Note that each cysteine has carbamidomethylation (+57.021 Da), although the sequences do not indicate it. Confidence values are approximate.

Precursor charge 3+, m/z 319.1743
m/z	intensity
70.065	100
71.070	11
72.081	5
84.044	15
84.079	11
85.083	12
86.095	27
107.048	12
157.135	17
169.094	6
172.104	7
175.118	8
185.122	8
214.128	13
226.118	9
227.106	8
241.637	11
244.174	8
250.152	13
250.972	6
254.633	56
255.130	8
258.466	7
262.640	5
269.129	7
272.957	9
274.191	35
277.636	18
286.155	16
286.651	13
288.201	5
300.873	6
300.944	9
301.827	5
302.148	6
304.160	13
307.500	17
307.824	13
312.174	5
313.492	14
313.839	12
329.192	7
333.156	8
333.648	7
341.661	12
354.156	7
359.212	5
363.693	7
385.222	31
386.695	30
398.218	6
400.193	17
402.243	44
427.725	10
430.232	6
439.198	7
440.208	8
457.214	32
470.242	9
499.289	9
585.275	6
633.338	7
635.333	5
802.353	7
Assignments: 175.118: y1; 402.243: y3; 250.152: y4++; 214.128: b2; 400.193: b4; 457.214: b5; 277.636: b6++; 341.661: b7++; 385.222: y3-NH3; 241.637: y4-NH3++; 439.198: b5-H2O; 333.156: b7-NH3++; 226.118: int(PQ); 70.065: imm P; 72.081: imm V; 84.044: imm Q-NH3; 71.070: imm P 13C
Top candidate: GRADGPQVR - 99%
Elemental formula: C38H66N16O13
Calculated mass: 954.4995 Da
Mass error: +1.6 ppm
Share of listed intensity explained: 41%
Cleavages seen: 6 of 8
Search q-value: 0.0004
Protein: Single-stranded DNA binding protein Ssb-like OB fold domain-containing protein (L484_027775, W9RCR1)
Location: 42-50

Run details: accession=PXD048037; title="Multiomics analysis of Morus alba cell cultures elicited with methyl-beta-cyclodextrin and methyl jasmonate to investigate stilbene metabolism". The sample originates from Morus alba. Recorded for this sample: material: suspension culture cells; extract: total protein, phenol extraction, tryptic digest. Enzyme used for proteolysis: trypsin. The instrument in this experiment was 6550 iFunnel Q-TOF LC/MS; ions were fragmented by CID.